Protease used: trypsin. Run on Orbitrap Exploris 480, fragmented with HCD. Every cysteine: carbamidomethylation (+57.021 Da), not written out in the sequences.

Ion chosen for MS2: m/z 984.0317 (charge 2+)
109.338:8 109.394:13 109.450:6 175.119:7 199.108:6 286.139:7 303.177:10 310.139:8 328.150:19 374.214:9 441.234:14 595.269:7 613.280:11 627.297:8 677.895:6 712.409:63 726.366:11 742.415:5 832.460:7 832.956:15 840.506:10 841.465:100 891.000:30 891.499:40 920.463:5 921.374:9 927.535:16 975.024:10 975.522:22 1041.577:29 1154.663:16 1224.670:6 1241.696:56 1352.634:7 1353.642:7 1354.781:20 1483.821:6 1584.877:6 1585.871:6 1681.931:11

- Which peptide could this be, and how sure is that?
  ADVPTEISLNSKPQLAGAR
Assignment confidence: 0.99
Competing matches: n/a

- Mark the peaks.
  175.12 [y1], 199.11 [int(PT)], 286.14 [b3], 303.18 [y3], 310.14 [int(PTE-18)], 328.15 [int(PTE)], 374.21 [y4], 441.23 [int(PTEI)], 595.27 [b6-18], 613.28 [b6], 677.90 [y13^2], 712.41 [y7], 726.37 [b7], 742.42 [y14^2], 832.46 [y16-18^2], 832.96 [b16^2], 840.51 [y8], 841.47 [y16^2], 891.00 [y17^2], 891.50 [y17^2 isotope], 927.54 [y9], 975.02 [prec-18^2], 975.52 [prec-17^2], 1041.58 [y10], 1154.66 [y11], 1224.67 [y12-17], 1241.70 [y12], 1354.78 [y13], 1483.82 [y14], 1584.88 [y15], 1585.87 [y15 isotope], 1681.93 [y16]

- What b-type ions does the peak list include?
  b3, b6, b7 and b16.

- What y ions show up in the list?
  y1, y3, y4, y7, y8, y9, y10, y11, y12, y13, y14, y15, y16 and y17.

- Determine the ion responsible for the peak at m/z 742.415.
  Ion: y14^2. m/z: 742.415. Corresponds to the last 14 residues (EISLNSKPQLAGAR), charge 2+.

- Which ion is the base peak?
  The identity of the m/z 841.465 peak is y16^2: the last 16 residues (PTEISLNSKPQLAGAR), charge 2+.